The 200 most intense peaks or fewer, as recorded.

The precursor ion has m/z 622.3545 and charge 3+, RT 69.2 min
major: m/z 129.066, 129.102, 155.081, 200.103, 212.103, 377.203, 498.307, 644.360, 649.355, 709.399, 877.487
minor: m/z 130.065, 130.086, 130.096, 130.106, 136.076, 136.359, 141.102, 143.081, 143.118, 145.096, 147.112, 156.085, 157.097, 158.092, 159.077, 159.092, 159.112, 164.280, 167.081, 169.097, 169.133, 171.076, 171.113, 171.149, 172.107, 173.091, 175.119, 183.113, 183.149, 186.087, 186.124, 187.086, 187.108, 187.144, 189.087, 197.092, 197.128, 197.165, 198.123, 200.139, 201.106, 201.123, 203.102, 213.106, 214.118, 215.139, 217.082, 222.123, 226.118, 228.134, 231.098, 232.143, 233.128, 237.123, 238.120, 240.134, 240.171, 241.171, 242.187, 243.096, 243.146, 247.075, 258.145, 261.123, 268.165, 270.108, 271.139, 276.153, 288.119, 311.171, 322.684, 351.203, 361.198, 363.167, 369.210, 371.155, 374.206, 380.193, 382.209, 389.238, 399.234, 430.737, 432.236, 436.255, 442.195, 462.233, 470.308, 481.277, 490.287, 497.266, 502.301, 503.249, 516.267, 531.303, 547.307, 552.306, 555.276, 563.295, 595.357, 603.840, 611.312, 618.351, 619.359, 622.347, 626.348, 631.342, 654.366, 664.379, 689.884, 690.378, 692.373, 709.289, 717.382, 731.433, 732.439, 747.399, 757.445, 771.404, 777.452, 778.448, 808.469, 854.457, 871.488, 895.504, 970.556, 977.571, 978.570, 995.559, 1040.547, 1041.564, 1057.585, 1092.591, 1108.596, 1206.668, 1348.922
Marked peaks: 147.112 is y(1); 276.153 is y(2); 377.203 is y(3); 490.287 is y(4); 547.307 is y(5); 644.360 is y(6); 322.684 is y(6)^2+; 757.445 is y(7); 871.488 is y(8); 970.556 is y(9); 1057.585 is y(10); 186.124 is b(2); 399.234 is b(4); 498.307 is b(5); 595.357 is b(6); 709.399 is b(7); 808.469 is b(8); 895.504 is b(9); 129.102 is y(1)-H2O; 130.086 is y(1)-NH3; 258.145 is y(2)-H2O; 626.348 is y(6)-H2O; 854.457 is y(8)-NH3; 169.097 is b(2)-NH3; 268.165 is b(3)-NH3; 382.209 is b(4)-NH3; 481.277 is b(5)-NH3; 692.373 is b(7)-NH3; 877.487 is b(9)-H2O; 470.308 is a(5); 143.118 is internal GI-CO; 155.081 is internal PG; 157.097 is internal GV; 159.112 is internal VS-CO; 169.133 is internal VP-CO; 171.113 is internal GI; 187.108 is internal VS; 187.144 is internal IT-CO; 197.128 is internal VP; 200.139 is internal NL-CO; 203.102 is internal TE-CO; 212.103 is internal PN; 214.118 is internal VN; 215.139 is internal IT; 228.134 is internal NL; 231.098 is internal TE; 311.171 is internal NVP; 369.210 is internal PGIT; 611.312 is internal PNVSVN; 156.085 is internal PG iso1; 213.106 is internal PN iso1
Peptide: KGVNVPNVSVNLPGITEK
Posterior probability: 0.99
Alternatives: none
Calculated mass: 1864.0418 Da
Error: -0.1 ppm
Bonds covered: 15 of 17
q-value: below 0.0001
Neutral mass: 1864.042 Da
Order not fixed by the main ion series: K1-G2, V3-N4
Likely also present: AGAATDATIDSLKPYLEK, charge 3, m/z 621.99; its peaks: 129.066 is b(2); 200.103 is b(3); 271.139 is b(4); 389.238 is y(3); 552.306 is y(4); 649.355 is y(5); 777.452 is y(6); 977.571 is y(8); 1092.591 is y(9)

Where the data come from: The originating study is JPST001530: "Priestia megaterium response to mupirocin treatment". The sample comes from Priestia megaterium NBRC 15308 = ATCC 14581. Experimental condition: strain: NBRC 15308 (ATCC 14581). Protein cleavage by trypsin. Data were collected on Q Exactive.